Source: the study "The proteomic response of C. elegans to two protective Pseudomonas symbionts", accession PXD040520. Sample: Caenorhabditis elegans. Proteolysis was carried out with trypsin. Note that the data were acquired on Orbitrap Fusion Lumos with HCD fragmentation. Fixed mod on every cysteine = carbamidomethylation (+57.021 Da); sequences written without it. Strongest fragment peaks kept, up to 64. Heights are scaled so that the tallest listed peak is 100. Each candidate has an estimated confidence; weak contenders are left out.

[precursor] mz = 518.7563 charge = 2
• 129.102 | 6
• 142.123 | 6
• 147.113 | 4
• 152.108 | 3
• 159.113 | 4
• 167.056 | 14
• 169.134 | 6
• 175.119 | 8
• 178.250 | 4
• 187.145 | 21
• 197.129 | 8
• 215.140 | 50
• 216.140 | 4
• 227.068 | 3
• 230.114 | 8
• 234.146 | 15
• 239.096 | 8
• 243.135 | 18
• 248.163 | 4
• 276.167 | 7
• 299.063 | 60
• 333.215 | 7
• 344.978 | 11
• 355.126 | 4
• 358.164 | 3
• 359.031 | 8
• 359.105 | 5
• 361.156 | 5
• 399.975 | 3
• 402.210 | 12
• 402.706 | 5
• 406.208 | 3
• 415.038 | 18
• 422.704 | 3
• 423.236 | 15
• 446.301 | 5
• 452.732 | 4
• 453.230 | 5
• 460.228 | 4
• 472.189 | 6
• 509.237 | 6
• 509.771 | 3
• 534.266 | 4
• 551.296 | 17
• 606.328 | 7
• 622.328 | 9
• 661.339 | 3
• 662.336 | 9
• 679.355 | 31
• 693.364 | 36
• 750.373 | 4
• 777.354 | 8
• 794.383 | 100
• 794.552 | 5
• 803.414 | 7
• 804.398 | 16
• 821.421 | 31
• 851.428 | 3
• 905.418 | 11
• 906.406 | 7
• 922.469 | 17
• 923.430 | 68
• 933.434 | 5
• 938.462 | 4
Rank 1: IEDQQFTR (firm)
Calculated monoisotopic mass: 1035.4985 Da
Precursor error: -0.5 ppm
Matched intensity: 46%
Cleavages seen: 7 of 7
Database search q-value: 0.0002
From protein: Aquaporin-9 (aqp-8, Q7Z138)
Location: 14-21
Species: Caenorhabditis elegans
Order taken from the database: none
Peak assignments:
175.119: y1
215.140: a2
216.140: a2 isotope
243.135: b2
276.167: y2
358.164: b3
406.208: y3-NH3
423.236: y3
534.266: y4-NH3
551.296: y4
661.339: y5-H2O
662.336: y5-NH3
679.355: y5
777.354: y6-NH3
794.383: y6
905.418: y7-H2O
906.406: y7-NH3
923.430: y7
Probable co-eluting peptide: LTQSCLVSK (2+), giving y1 147.113, y2 234.146, y3 333.215, y4 446.301, y5 606.328, y6 693.364, y7 821.421, y8 922.469